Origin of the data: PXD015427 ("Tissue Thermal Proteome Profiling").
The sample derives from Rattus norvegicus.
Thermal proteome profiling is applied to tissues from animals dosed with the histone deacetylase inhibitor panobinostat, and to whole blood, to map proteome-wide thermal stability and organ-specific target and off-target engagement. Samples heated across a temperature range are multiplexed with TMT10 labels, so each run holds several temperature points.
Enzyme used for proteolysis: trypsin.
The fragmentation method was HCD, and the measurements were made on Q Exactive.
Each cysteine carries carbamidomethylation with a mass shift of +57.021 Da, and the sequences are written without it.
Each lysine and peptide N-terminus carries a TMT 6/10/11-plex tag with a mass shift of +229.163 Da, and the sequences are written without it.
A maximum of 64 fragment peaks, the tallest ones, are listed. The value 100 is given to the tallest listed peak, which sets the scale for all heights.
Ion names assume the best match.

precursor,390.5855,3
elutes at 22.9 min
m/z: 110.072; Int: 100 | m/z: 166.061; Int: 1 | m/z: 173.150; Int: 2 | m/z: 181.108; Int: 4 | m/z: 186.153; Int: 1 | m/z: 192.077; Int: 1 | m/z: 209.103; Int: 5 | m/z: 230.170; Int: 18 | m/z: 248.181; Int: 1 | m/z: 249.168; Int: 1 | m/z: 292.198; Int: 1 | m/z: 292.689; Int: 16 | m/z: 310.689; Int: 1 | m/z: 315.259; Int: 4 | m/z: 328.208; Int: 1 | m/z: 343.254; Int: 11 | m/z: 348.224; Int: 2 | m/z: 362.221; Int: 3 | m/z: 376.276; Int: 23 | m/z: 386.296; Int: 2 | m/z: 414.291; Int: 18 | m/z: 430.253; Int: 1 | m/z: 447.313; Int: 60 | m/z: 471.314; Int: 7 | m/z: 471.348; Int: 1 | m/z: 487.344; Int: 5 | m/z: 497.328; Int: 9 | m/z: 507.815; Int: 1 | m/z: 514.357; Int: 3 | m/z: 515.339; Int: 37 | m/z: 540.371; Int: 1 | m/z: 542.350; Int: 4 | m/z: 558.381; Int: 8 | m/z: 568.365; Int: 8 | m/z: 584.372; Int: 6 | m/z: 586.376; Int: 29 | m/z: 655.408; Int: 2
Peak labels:
mz,ion
110.072,imm H
181.108,int. AH-CO
209.103,int. AH
230.170,cleaved tag
292.689,y3++
315.259,a1+
328.208,y4++
343.254,b1+
362.221,b5++
376.276,y1+
386.296,a2+
414.291,b2+
447.313,y2+
487.344,a3+
497.328,b3-H2O+
515.339,b3+
558.381,a4+
568.365,b4-H2O+
584.372,y3+
586.376,b4+
655.408,y4+
Top candidate: LATAHAK
Confidence: high, 99%
Other contenders: -
PTMs: only the fixed ones
Calculated mass: 1168.7334 Da
Error: +1.1 ppm
Bonds covered: 6 of 6